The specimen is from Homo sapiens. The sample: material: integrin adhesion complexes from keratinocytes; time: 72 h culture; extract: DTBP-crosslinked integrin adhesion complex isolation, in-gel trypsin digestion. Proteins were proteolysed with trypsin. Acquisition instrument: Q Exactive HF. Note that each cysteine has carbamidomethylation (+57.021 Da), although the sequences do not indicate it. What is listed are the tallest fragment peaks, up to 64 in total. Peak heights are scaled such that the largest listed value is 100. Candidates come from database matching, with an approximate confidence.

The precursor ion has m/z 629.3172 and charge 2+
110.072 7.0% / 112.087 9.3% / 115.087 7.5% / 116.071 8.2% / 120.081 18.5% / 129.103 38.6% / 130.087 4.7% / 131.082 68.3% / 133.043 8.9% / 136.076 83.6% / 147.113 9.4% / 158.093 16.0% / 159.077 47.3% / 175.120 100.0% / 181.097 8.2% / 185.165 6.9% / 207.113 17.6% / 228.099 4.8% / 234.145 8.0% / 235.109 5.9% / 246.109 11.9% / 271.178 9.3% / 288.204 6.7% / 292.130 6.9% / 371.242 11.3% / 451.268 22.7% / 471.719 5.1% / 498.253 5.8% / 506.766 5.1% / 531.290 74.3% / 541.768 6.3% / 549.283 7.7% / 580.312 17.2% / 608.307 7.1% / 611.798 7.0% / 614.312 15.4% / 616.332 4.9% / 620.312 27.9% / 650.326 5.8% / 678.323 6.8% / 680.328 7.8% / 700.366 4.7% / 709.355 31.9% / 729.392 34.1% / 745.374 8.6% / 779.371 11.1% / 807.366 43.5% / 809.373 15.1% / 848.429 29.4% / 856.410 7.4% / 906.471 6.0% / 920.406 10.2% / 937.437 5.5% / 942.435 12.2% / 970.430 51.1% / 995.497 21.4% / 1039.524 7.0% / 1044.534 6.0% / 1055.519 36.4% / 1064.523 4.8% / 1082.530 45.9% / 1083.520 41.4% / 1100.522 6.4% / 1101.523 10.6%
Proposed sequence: SASFREEYIR (secure)
Molecular formula: C55H84N16O18
Theoretical neutral mass: 1256.6149 Da
Mass error: +3.9 ppm
Cleavages seen: 7 of 9
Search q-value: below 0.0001
Protein's organism: Homo sapiens
Precursor neutral mass: 1256.620 Da
Peak annotations:
ion	m/z
imm. R-17	112.087
imm. F	120.081
a2	131.082
imm. Y	136.076
y1-17	158.093
b2	159.077
y1	175.120
internal SF-28	207.113
b3-18	228.099
internal SF	235.109
b3	246.109
y2-17	271.178
y2	288.204
y3	451.268
y7-17(2+)	498.253
y7(2+)	506.766
y8-17(2+)	541.768
b5	549.283
y4	580.312
precursor-18(2+)	620.312
a6	650.326
b6	678.323
y5	709.355
a7	779.371
b7	807.366
y6-17	848.429
a8	942.435
b8	970.430
y7-17	995.497
a9	1055.519
y8-17	1082.530
b9	1083.520